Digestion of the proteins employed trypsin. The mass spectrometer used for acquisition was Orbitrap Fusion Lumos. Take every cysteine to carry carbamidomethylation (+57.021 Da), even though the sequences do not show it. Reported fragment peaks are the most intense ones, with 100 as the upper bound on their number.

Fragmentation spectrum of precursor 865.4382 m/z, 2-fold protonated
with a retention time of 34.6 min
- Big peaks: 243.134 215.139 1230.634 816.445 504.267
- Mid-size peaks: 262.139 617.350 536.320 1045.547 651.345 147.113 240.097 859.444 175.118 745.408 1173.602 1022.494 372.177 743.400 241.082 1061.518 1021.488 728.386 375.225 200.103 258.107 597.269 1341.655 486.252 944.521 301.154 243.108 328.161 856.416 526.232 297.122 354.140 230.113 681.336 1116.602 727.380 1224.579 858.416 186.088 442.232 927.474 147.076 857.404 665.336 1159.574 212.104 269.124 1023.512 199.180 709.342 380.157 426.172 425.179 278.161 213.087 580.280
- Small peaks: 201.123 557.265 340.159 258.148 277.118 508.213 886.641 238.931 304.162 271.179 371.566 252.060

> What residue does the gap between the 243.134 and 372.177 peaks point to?
gap=129.043; residue=glutamate (E); residue mass=129.043

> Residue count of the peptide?
It has 16 residues.

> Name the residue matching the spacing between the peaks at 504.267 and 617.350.
A residue mass of 113.084, that of leucine or isoleucine (L/I), matches the observed gap of 113.083.

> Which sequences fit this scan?
LEEQGGATQAQIELN(+0.98)K (high)

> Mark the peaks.
y1 (147.11) | internal QG (186.09) | internal QA (200.10) | internal TQ-H2O (212.10) | a2 (215.14) | internal TQ (230.11) | internal EQ-H2O (240.10) | internal QGG (243.11) | b2 (243.13) | internal EQ (258.11) | y2 (262.14) | internal QAQ (328.16) | b3 (372.18) | y3 (375.23) | internal AQIE (442.23) | y4-H2O (486.25) | y4 (504.27) | y5 (617.35) | y6-NH3 (728.39) | y6 (745.41) | y7 (816.45) | y8-NH3 (927.47) | y9 (1045.55) | y10 (1116.60) | y11 (1173.60) | y12 (1230.63) | y13-NH3 (1341.66)

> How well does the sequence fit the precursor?
Theory gives m/z 865.4338; the error is then +5.1 ppm.

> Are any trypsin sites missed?
None present.